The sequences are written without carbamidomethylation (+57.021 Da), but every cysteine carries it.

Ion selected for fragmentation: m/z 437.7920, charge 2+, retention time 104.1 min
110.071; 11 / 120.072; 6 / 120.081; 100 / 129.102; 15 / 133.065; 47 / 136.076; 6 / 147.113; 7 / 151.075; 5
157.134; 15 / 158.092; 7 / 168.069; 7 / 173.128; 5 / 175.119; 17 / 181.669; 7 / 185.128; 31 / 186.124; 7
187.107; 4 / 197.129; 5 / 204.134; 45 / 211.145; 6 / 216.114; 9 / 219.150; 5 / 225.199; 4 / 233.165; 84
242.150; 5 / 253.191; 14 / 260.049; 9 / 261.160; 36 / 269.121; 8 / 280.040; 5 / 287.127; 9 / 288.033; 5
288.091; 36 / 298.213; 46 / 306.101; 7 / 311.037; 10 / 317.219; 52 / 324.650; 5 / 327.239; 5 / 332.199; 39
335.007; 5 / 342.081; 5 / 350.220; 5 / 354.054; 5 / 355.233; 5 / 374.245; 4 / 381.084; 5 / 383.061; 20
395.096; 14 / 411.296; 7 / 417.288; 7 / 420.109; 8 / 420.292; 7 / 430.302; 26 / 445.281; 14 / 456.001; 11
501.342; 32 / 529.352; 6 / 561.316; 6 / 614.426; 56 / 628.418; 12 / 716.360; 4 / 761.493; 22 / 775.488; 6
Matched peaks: 147.113 y1, 204.134 y2, 317.219 y3, 430.302 y4, 501.342 y5, 614.426 y6, 761.493 y7, 261.160 b2, 374.245 b3, 445.281 b4, 129.102 y1-H2O, 186.124 y2-H2O, 187.107 y2-NH3, 233.165 a2, 417.288 a4, 157.134 int LA-CO, 185.128 int LA, 298.213 int LAL, 332.199 int FLA, 355.233 int ALLG, 411.296 int LALL, 120.081 imm. F
Peptide: IFLALLGK
Conf.: 99%
Competing matches: none
Modified residues: none | Molecular formula: C44H75N9O9 | Calculated monoisotopic mass: 873.5688 Da | Error: +0.8 ppm | Share of listed intensity explained: 63% | Bond coverage: 7 of 7 | Protein's organism: Mycobacterium tuberculosis | Observed mass: 873.569 Da | Order taken from the database: none

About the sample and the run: The sample was sourced from Mycobacterium tuberculosis H37Rv. Digestion of the proteins employed trypsin. Recorded on Orbitrap Eclipse.